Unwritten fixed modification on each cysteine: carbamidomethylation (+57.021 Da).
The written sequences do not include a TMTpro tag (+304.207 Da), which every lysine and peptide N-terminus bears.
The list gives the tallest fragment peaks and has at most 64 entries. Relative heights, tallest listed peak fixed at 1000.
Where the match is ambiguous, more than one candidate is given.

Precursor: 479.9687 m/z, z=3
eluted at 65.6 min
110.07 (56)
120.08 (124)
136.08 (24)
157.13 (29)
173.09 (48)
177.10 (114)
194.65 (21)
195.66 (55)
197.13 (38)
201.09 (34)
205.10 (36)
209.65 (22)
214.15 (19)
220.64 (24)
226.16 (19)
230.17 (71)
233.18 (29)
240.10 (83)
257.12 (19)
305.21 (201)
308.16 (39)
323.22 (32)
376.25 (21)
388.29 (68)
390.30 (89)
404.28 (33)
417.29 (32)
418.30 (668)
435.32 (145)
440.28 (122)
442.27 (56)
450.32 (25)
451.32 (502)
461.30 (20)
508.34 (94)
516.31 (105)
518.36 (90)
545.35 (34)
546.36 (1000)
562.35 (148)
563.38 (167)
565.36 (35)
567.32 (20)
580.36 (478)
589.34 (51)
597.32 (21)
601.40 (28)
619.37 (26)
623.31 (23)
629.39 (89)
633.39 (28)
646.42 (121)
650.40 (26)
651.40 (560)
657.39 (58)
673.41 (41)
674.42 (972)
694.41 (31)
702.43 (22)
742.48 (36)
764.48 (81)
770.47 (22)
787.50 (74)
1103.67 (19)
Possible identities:
  LQQLAEK (prob. 99%)
PTMs: only the fixed ones | Elemental formula: C52[13C]14H114N12[15N]4O18 | Theoretical neutral mass: 1436.8848 Da | Intensity explained: 70% | Cleavages seen: 6 of 6 | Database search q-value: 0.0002 | Measured neutral mass: 1436.884 Da | Stretches of unproven order: none
Labelled peaks: 173.09: AE-CO internal, 201.09: AE internal, 226.16: y_1++, 257.12: QQ internal, 305.21: cleaved tag, 390.30: a_1, 418.30: b_1, 451.32: y_1, 518.36: a_2, 546.36: b_2, 562.35: y_2-H2O, 580.36: y_2, 633.39: y_3-H2O, 646.42: a_3, 651.40: y_3, 657.39: b_3-NH3, 674.42: b_3, 764.48: y_4, 770.47: b_4-NH3, 787.50: b_4

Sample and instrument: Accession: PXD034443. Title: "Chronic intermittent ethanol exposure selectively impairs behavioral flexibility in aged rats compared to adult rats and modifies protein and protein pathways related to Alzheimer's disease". Organism of origin: Rattus norvegicus. Sample details: material: hippocampus; time: young adult (8 weeks old at start); tmt mix: ethanol gavage and water gavage rats; fraction: 9. Proteolytic enzyme: trypsin. The instrument was Q Exactive HF.